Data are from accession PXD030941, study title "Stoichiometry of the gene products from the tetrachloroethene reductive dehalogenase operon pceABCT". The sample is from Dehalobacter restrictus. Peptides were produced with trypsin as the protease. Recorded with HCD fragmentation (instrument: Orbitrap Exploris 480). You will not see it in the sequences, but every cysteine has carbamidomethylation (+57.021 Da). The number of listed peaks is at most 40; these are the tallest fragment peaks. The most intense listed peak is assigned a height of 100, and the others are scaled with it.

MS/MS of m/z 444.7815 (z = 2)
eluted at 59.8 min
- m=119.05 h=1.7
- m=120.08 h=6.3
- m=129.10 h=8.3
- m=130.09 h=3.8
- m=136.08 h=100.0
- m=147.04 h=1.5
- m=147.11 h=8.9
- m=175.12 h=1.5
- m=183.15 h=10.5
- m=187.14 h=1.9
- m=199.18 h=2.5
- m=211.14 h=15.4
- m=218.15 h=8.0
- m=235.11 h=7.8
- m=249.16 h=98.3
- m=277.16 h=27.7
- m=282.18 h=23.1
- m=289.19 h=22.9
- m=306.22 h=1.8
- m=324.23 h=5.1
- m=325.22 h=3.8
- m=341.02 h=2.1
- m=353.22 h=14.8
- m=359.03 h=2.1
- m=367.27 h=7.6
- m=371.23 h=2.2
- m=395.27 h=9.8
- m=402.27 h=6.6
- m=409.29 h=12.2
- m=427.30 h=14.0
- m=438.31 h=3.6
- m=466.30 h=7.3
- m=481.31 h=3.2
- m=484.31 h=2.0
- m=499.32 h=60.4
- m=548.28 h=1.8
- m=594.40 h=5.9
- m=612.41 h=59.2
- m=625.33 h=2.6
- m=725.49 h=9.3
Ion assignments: 129.10 y1-H2O, 130.09 y1-NH3, 136.08 imm. Y, 147.11 y1, 183.15 LP-CO internal, 211.14 LP internal, 218.15 y2, 249.16 a2, 277.16 b2, 282.18 PLA internal, 289.19 y3, 324.23 ILP internal, 353.22 PLAA internal, 395.27 LPLA internal, 402.27 y4, 499.32 y5, 612.41 y6, 725.49 y7
Top candidate: YILPLAAK 99%
PTMs: none | Chemical formula: C44H73N9O10 | Bonds covered: 7 of 7 | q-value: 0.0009 | From protein: FAD-dependent thymidylate synthase (GQ588_02615, A0A857DEC8) | Neutral mass: 887.548 Da